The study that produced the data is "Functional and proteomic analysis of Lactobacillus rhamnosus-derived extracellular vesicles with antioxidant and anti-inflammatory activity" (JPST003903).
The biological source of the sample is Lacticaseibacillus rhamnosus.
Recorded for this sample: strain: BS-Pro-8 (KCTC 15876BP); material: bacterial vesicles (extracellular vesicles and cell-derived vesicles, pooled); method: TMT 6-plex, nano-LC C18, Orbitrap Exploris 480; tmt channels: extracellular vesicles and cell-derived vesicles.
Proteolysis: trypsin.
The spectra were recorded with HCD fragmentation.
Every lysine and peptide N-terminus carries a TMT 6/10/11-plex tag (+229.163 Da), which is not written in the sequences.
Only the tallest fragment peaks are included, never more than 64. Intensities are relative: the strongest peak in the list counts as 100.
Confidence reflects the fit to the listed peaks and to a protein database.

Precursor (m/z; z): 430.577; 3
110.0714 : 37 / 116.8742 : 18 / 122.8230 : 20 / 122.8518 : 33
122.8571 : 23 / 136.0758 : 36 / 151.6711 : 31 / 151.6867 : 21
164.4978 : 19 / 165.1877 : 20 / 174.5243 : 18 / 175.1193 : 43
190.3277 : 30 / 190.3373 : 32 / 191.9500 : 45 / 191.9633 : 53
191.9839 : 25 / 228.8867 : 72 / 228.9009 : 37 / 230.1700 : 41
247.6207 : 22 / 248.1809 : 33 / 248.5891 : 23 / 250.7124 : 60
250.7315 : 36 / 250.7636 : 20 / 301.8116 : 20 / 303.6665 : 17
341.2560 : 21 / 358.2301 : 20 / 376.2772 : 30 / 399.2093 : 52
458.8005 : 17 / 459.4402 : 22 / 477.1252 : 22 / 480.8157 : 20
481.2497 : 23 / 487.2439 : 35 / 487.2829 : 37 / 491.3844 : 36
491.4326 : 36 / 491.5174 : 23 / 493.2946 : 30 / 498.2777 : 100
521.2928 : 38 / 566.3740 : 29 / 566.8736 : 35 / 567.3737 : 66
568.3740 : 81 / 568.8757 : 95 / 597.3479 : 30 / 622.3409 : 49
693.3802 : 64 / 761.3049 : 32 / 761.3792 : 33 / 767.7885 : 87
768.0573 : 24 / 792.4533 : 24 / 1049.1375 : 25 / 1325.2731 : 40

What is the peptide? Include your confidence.
AGYTAVVSHR, 0.99

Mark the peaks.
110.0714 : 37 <imm. H> / 116.8742 : 18 <n/a> / 122.8230 : 20 <n/a> / 122.8518 : 33 <n/a>
122.8571 : 23 <n/a> / 136.0758 : 36 <imm. Y> / 151.6711 : 31 <n/a> / 151.6867 : 21 <n/a>
164.4978 : 19 <n/a> / 165.1877 : 20 <n/a> / 174.5243 : 18 <n/a> / 175.1193 : 43 <y1>
190.3277 : 30 <n/a> / 190.3373 : 32 <n/a> / 191.9500 : 45 <n/a> / 191.9633 : 53 <n/a>
191.9839 : 25 <n/a> / 228.8867 : 72 <n/a> / 228.9009 : 37 <n/a> / 230.1700 : 41 <tag ion>
247.6207 : 22 <n/a> / 248.1809 : 33 <n/a> / 248.5891 : 23 <n/a> / 250.7124 : 60 <n/a>
250.7315 : 36 <n/a> / 250.7636 : 20 <n/a> / 301.8116 : 20 <n/a> / 303.6665 : 17 <n/a>
341.2560 : 21 <n/a> / 358.2301 : 20 <b2> / 376.2772 : 30 <n/a> / 399.2093 : 52 <y3>
458.8005 : 17 <n/a> / 459.4402 : 22 <n/a> / 477.1252 : 22 <n/a> / 480.8157 : 20 <n/a>
481.2497 : 23 <y4-NH3> / 487.2439 : 35 <n/a> / 487.2829 : 37 <n/a> / 491.3844 : 36 <n/a>
491.4326 : 36 <n/a> / 491.5174 : 23 <n/a> / 493.2946 : 30 <a3> / 498.2777 : 100 <y4>
521.2928 : 38 <b3> / 566.3740 : 29 <n/a> / 566.8736 : 35 <n/a> / 567.3737 : 66 <n/a>
568.3740 : 81 <n/a> / 568.8757 : 95 <n/a> / 597.3479 : 30 <y5> / 622.3409 : 49 <b4>
693.3802 : 64 <b5> / 761.3049 : 32 <n/a> / 761.3792 : 33 <n/a> / 767.7885 : 87 <n/a>
768.0573 : 24 <n/a> / 792.4533 : 24 <b6> / 1049.1375 : 25 <n/a> / 1325.2731 : 40 <n/a>

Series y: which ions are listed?
y1, y3, y4 and y5.